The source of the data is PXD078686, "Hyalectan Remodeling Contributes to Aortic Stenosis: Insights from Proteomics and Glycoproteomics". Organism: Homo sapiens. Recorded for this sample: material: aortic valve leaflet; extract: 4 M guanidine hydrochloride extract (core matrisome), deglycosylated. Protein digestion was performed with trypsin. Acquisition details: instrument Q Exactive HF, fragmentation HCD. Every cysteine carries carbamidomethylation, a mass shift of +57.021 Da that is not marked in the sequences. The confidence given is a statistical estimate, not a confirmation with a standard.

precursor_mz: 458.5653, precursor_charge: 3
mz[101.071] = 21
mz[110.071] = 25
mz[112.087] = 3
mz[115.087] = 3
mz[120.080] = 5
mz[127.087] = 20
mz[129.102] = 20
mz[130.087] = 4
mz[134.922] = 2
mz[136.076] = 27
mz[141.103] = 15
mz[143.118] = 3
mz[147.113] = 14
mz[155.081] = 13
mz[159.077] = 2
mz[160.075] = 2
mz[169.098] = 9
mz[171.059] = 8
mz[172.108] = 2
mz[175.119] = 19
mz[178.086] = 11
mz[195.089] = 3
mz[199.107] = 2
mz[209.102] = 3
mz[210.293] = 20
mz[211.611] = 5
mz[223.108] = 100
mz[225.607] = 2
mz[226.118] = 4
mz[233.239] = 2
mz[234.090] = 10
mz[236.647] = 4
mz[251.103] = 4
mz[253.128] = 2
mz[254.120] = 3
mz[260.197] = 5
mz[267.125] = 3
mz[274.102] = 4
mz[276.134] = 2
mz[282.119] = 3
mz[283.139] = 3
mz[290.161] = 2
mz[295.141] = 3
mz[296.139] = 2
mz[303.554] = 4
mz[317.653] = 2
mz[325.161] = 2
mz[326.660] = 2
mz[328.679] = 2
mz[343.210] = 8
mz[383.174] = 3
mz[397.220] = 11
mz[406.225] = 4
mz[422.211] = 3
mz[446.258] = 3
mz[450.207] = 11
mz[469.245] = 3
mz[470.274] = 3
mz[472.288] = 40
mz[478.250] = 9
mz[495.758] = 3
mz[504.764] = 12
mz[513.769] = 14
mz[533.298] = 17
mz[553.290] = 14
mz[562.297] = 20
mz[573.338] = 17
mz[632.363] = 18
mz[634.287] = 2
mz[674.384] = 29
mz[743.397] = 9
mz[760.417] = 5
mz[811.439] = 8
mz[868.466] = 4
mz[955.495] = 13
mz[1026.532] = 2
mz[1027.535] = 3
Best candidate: SYPASGHTTPLSR
ID confidence: 0.99
Mods: none | Chemical formula: C59H92N18O20 | Calculated monoisotopic mass: 1372.6735 Da | Share of listed intensity explained: 60% | Taxon: Homo sapiens | Order taken from the database: S1-Y2, P10-S12
Fragment matches:
mz,ion
110.07,H immonium
112.09,R-NH3 immonium
136.08,Y immonium
141.10,int PA-CO
159.08,int AS
169.10,int PA
175.12,y1+
195.09,int GH
199.11,int TP
223.11,a2+
236.65,y4++
251.10,b2+
282.12,int SGH
397.22,y7-H2O++
406.23,y7++
450.21,int PASGH
469.25,y9-H2O++
472.29,y4+
478.25,y9++
504.76,y10-H2O++
513.77,y10++
553.29,y11-H2O++
562.30,y11++
573.34,y5+
674.38,y6+
811.44,y7+
868.47,y8+
955.50,y9+
1026.53,y10+
1027.54,y10+ 13C